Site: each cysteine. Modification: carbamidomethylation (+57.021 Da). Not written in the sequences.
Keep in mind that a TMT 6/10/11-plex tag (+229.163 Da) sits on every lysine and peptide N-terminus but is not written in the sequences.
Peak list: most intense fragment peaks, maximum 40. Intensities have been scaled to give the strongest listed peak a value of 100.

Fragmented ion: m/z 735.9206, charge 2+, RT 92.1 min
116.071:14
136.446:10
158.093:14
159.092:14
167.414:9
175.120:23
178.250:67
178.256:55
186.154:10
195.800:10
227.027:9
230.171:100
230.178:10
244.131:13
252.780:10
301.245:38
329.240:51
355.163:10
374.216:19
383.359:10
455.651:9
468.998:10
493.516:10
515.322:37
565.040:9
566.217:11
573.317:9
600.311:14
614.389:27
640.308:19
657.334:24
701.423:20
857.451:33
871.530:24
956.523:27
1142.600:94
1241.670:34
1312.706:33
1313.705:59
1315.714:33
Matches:
1. VWVSLGPEQAR, 0.99
Formula: C64[13C]4H108N17[15N]O18
Monoisotopic mass: 1469.8194 Da
Taxon: Desulfitobacterium hafniense
Stretches of unproven order: P7-E8, Q9-A10
Fragment annotation: y1-NH3+ (158.093), imm(W) (159.092), y1+ (175.120), cleaved tag (230.171), a1+ (301.245), b1+ (329.240), int(PEQ) (355.163), y3+ (374.216), b2+ (515.322), y5+ (600.311), b3+ (614.389), y6-NH3+ (640.308), y6+ (657.334), b4+ (701.423), y8+ (857.451), b6+ (871.530), y9+ (956.523), y10+ (1142.600)

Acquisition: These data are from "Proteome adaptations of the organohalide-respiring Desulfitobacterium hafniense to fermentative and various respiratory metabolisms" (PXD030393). The sample under study is from Desulfitobacterium hafniense DCB-2. Experimental condition: strain: DCB-2; material: cells; extract: OFF-Gel peptide fraction; fraction: 04. Digestion: trypsin. Measured on Orbitrap Fusion Lumos (HCD).